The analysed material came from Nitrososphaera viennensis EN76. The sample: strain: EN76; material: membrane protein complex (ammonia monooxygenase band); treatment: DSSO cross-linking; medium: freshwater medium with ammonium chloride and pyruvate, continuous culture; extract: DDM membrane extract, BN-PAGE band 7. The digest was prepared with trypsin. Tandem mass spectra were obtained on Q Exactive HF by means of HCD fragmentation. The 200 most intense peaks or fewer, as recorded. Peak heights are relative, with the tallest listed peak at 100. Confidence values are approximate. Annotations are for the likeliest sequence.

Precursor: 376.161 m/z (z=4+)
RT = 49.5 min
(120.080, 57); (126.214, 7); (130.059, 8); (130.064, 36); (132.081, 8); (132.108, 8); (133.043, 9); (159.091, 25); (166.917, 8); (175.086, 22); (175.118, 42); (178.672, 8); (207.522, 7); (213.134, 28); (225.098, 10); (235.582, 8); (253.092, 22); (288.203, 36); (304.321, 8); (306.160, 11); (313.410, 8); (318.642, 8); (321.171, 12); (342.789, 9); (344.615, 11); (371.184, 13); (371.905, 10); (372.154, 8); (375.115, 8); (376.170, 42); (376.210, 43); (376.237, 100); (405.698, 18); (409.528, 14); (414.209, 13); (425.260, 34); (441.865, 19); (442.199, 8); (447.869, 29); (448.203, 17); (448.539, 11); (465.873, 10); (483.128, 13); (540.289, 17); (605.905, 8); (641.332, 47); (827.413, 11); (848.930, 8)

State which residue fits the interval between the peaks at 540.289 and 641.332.
The gap equals 101.043 and corresponds to threonine (T), which has a residue mass of 101.048.

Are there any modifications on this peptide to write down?
Yes, specifically carbamidomethylation on C1.

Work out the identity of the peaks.
y1 +R 175.118, y2 +L 288.203, y3 +H 425.260, y3(2+) 213.134, y4 +D 540.289, y5 +T 641.332, y5(2+) 321.171, y6 +W 827.413, y6(2+) 414.209, y8(3+) +HF 371.184, y9(3+) +D 409.528, y10(3+) +D 447.869, y6-NH3(2+) 405.698, a1 133.043, prec-NH3(4+) 371.905, internal DH-CO 225.098, internal DH 253.092, imm F 120.080, imm W 159.091, prec-NH3(4+) 13C 372.154, y10(3+) 13C 448.203, y10(3+) 13C2 448.539

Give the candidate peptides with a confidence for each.
C(cam)DDHFWTDHLR [99%]

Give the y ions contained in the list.
y1, y2, y3, y4, y5, y6, y8, y9 and y10.

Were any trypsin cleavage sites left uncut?
Count: 0.

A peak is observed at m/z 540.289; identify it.
The annotation at m/z 540.289 is y4, which stands for the last 4 residues (DHLR), charge 1+.

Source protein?
Peptide chain release factor subunit 1 (prf, A0A060HNE3), residues 132 to 142.